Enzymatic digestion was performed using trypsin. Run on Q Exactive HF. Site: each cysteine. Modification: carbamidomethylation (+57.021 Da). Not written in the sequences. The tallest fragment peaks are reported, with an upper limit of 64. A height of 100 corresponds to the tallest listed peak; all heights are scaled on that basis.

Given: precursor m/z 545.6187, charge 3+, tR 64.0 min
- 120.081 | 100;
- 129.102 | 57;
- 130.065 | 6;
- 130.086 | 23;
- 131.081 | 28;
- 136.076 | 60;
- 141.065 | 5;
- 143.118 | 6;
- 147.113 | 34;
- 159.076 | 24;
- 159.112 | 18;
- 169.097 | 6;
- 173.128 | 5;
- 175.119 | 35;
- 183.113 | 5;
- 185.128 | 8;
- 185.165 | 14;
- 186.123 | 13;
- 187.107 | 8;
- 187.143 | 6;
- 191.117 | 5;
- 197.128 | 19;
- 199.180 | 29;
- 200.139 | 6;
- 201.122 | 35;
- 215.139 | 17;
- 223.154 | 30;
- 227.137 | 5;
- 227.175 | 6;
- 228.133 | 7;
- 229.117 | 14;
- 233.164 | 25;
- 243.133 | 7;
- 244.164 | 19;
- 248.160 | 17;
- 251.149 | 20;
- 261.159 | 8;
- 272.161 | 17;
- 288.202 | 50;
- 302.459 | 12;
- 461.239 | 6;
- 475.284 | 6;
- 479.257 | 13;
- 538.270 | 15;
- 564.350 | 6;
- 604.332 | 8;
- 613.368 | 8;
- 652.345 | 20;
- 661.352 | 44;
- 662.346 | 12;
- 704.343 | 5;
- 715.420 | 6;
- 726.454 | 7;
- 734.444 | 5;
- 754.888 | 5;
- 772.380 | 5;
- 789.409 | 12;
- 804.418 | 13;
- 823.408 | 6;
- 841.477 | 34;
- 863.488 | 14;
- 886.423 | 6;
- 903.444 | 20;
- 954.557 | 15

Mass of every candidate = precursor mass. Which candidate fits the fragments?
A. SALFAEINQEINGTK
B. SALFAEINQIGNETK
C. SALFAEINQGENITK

Best fit: C
Totals of matched b and y ions: 7 for A, 7 for B and 9 for C.

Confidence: high, 99%
Explained peaks: 147.113 (y1); 248.160 (y2); 475.284 (y4); 604.332 (y5); 661.352 (y6); 789.409 (y7); 903.444 (y8); 159.076 (b2); 272.161 (b3); 129.102 (y1-H2O); 130.086 (y1-NH3); 772.380 (y7-NH3); 886.423 (y8-NH3); 141.065 (b2-H2O); 131.081 (a2); 244.164 (a3); 461.239 (LFAE internal); 120.081 (F immonium)